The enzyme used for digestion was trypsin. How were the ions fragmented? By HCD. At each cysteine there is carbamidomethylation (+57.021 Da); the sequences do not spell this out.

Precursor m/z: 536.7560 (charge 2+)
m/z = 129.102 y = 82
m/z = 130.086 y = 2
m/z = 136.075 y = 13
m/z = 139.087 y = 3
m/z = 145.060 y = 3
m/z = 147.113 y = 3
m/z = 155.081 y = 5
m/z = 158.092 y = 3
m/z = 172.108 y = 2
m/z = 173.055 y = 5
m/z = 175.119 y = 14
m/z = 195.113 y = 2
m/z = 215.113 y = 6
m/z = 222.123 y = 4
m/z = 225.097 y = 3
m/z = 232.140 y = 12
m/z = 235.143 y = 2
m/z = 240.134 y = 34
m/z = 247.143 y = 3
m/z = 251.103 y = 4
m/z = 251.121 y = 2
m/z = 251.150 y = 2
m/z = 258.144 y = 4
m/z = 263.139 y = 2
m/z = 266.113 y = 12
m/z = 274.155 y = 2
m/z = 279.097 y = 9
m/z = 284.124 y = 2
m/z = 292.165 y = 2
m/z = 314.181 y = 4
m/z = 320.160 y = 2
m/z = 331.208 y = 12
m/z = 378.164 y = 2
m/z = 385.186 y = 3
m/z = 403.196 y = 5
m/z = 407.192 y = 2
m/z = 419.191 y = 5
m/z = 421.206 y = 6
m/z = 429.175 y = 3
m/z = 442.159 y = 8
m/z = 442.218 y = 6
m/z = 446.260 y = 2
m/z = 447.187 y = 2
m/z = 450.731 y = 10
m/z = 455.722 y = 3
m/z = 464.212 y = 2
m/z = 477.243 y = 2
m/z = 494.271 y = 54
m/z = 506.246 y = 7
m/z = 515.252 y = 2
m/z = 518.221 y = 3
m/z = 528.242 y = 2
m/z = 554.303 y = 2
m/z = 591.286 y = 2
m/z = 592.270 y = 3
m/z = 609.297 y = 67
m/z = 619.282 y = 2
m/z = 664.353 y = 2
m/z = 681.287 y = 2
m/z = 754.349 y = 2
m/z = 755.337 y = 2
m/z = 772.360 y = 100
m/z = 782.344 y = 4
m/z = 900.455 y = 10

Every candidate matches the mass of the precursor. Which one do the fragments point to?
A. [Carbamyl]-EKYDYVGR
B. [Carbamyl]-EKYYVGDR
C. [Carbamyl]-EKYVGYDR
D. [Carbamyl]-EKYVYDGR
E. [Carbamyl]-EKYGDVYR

[Carbamyl]-EKYDYVGR, candidate A.

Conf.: 0.99
Ion assignments: 772.360 -> y6, 609.297 -> y5, 494.271 -> y4, 175.119 -> y1, 136.075 -> imm(Y), 331.208 -> y3, 232.140 -> y2, 450.731 -> y7++, 900.455 -> y7, 279.097 -> internal YD, 442.159 -> internal YDY, 442.218 -> y7-NH3++, 215.113 -> y2-NH3, 173.055 -> b1, 314.181 -> y3-NH3, 251.103 -> internal YD-CO, 592.270 -> y5-NH3, 145.060 -> a1, 158.092 -> y1-NH3, 235.143 -> internal YV-CO, 378.164 -> internal DYV, 447.187 -> b3-NH3, 263.139 -> internal YV, 464.212 -> b3, 528.242 -> precursor-NH3++, 320.160 -> internal YVG, 477.243 -> y4-NH3, 407.192 -> internal KYD, 754.349 -> y6-H2O, 292.165 -> internal KY, 591.286 -> y5-H2O, 284.124 -> b2-NH3, 755.337 -> y6-NH3